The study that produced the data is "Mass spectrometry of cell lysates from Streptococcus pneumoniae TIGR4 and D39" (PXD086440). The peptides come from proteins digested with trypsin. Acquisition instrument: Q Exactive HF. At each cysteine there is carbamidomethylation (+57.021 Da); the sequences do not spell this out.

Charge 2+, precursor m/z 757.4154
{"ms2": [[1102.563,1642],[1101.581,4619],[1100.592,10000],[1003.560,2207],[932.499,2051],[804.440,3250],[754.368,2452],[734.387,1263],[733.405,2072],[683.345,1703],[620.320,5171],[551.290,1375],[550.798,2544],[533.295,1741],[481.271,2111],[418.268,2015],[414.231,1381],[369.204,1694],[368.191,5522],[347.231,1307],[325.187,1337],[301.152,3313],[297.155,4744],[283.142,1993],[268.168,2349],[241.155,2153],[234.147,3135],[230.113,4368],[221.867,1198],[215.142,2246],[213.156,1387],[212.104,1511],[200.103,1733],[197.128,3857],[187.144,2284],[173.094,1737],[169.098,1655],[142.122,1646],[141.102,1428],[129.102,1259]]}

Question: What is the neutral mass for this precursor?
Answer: 1512.816 Da, where the mass equals 2 times (m/z − 1.00728).

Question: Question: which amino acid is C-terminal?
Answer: K = lysine.

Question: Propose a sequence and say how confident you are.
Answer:
#1 LTAGAPAQAISDAISK	secure, 99%

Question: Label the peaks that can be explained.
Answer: 234.15 -> y2; 347.23 -> y3; 418.27 -> y4; 533.30 -> y5; 620.32 -> y6; 733.41 -> y7; 804.44 -> y8; 932.50 -> y9; 1003.56 -> y10; 1100.59 -> y11; 550.80 -> y11^2; 215.14 -> b2; 414.23 -> b5; 129.10 -> y1-H2O; 197.13 -> b2-H2O; 268.17 -> b3-H2O; 325.19 -> b4-H2O; 187.14 -> a2; 141.10 -> int AP-CO; 169.10 -> int AP; 200.10 -> int AQ; 212.10 -> int TAG-H2O; 230.11 -> int TAG; 297.16 -> int PAQ; 301.15 -> int TAGA; 368.19 -> int APAQ

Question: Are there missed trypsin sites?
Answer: Count: 0.

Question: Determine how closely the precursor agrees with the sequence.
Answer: Referenced to the computed m/z of 757.4147, the error is +1.0 ppm.